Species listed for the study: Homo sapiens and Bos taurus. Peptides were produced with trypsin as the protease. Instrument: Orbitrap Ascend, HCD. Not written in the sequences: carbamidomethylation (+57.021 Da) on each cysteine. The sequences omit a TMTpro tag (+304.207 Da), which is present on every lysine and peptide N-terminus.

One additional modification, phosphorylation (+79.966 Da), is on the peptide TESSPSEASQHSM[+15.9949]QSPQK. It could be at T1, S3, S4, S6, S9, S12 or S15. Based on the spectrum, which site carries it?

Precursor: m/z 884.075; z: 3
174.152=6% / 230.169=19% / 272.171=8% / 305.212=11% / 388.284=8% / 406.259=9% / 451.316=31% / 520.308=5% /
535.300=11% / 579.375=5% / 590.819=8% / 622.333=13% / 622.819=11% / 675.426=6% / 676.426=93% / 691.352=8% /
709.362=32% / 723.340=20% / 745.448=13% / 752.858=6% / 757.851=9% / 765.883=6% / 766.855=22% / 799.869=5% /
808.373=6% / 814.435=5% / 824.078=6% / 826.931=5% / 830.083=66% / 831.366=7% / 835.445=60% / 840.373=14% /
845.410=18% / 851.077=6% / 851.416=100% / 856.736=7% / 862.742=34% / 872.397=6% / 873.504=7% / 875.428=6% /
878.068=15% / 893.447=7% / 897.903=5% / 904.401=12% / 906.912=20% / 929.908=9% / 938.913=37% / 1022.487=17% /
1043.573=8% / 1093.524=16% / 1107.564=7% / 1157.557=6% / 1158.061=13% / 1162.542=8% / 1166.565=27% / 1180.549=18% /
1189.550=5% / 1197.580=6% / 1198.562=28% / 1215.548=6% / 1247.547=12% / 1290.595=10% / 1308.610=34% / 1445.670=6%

Evidence: b12²⁺ at 766.855, b13²⁺ at 840.373 and b14²⁺ at 904.401. Fits S15. Does not fit S12. Ion evidence (b11²⁺ at 723.340, b12²⁺ at 766.855 and b10 at 1308.610) fits S15, not S9. The ion evidence from b11²⁺ at 723.340, b12²⁺ at 766.855 and b10 at 1308.610 matches a modified S15 and not a modification on S6. Answer: S15 (TESSPSEASQHSM[+15.9949]QS[+79.9663]PQK).

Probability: 0.99
Annotation: 451.316 (y1) | 579.375 (y2) | 676.426 (y3) | 406.259 (b1) | 535.300 (b2) | 622.333 (b3) | 709.362 (b4) | 893.447 (b6) | 1022.487 (b7) | 1093.524 (b8) | 1180.549 (b9) | 1308.610 (b10) | 1445.670 (b11) | 723.340 (b11²⁺) | 766.855 (b12²⁺) | 840.373 (b13²⁺) | 904.401 (b14²⁺) | 745.448 (y4-H3PO4) | 873.504 (y5-H3PO4) | 1107.564 (y7-H3PO4) | 622.819 (y8-H3PO4²⁺) | 765.883 (y11-H3PO4²⁺) | 691.352 (b4-H2O) | 875.428 (b6-H2O) | 1162.542 (b9-H2O) | 1290.595 (b10-H2O) | 757.851 (b12-H2O²⁺) | 831.366 (b13-H2O²⁺) | 938.913 (b15-H3PO4²⁺) | 851.416 (precursor-H3PO4³⁺) | 862.742 (precursor-CH4SO³⁺) | 878.068 (precursor-H2O³⁺) | 305.212 (whole tag)